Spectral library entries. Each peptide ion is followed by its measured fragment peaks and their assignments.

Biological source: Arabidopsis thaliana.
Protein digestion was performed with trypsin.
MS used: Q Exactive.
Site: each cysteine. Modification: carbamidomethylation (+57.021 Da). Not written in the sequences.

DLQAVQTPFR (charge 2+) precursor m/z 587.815
84.0450 ... 36% imm. Q-NH3
84.0813 ... 16%
86.0970 ... 52% imm. L/I
87.0557 ... 6%
88.0398 ... 3% a1
101.0714 ... 60% imm. Q
110.0717 ... 37%
115.0500 ... 6%
119.0813 ... 4%
120.0812 ... 47% imm. F
129.1021 ... 12%
130.0648 ... 11%
130.0865 ... 6%
133.0427 ... 2%
136.0757 ... 11%
141.1021 ... 3%
147.1127 ... 9%
155.0811 ... 6%
157.0611 ... 3%
159.0919 ... 26%
159.1127 ... 4%
175.1187 ... 21% y1
183.1119 ... 6%
200.1029 ... 8% QA internal
201.1233 ... 100% a2
202.0829 ... 6%
217.1341 ... 2%
221.1283 ... 2%
229.1180 ... 20% b2
246.1442 ... 2%
341.1811 ... 5%
357.1777 ... 20% b3
402.2141 ... 17% y3-NH3
419.2407 ... 20% y3
428.2137 ... 12% b4
464.7525 ... 11% y8-H2O²⁺
520.2863 ... 17% y4
630.3394 ... 4% y5-H2O
631.3176 ... 4% y5-NH3
648.3483 ... 33% y5
747.4114 ... 31% y6
818.4510 ... 53% y7
929.4725 ... 6% y8-NH3
946.5065 ... 17% y8
ID confidence: very high, 99%

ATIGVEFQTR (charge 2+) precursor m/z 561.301
84.0451 ... 9% imm. E-H2O
84.0814 ... 32%
86.0970 ... 100% imm. L/I
87.0559 ... 2%
100.0761 ... 2%
101.0713 ... 6% imm. Q
102.0552 ... 7% imm. E
104.0536 ... 2%
110.0716 ... 8%
120.0809 ... 18% imm. F
127.0868 ... 3%
129.1023 ... 29% GV-CO internal
130.0864 ... 7%
136.0757 ... 21%
143.1182 ... 4% IG-CO internal
145.0970 ... 8% a2
147.1128 ... 8%
155.0816 ... 5% b2-H2O
157.0965 ... 6% GV internal
158.0916 ... 3% y1-NH3
159.0917 ... 2%
171.1129 ... 5% IG internal
173.0918 ... 8% b2
173.1290 ... 2%
175.1192 ... 20% y1
187.1446 ... 9% TI-CO internal
199.1436 ... 2%
199.1808 ... 2%
201.1230 ... 11%
202.9729 ... 2%
211.1430 ... 2%
215.1397 ... 2% TI internal
268.1658 ... 2% b3-H2O
286.1404 ... 2% GVE internal
497.2851 ... 4%
515.7343 ... 2%
516.2416 ... 3%
551.2944 ... 10% y4
680.3365 ... 15% y5
696.3328 ... 2%
779.4054 ... 7% y6
836.4249 ... 35% y7
949.5108 ... 5% y8
950.5027 ... 3%
ID confidence: very high, 99%